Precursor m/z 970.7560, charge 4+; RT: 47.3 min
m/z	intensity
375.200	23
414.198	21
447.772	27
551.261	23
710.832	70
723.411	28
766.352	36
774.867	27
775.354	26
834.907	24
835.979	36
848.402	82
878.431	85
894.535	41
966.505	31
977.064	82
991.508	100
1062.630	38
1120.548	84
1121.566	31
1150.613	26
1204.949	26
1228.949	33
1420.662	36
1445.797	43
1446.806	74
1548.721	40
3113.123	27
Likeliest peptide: TPAGSTYSFAGEHYTLSASPALPKPAQSPAPPVIIGGGGK - possible, 60%
Neutral mass: 3878.995 Da
Assignments: 375.200 y5, 414.198 b5, 447.772 y10++, 723.411 y16++, 835.979 y18++, 894.535 y10, 966.505 y30+++, 1062.630 y12, 1445.797 y16, 1446.806 y16 13C

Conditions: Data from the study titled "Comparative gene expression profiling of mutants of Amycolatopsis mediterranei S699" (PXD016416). The sample was prepared from Amycolatopsis mediterranei S699. The sample: material: cells. The digesting enzyme was trypsin. These spectra were measured on Q Exactive.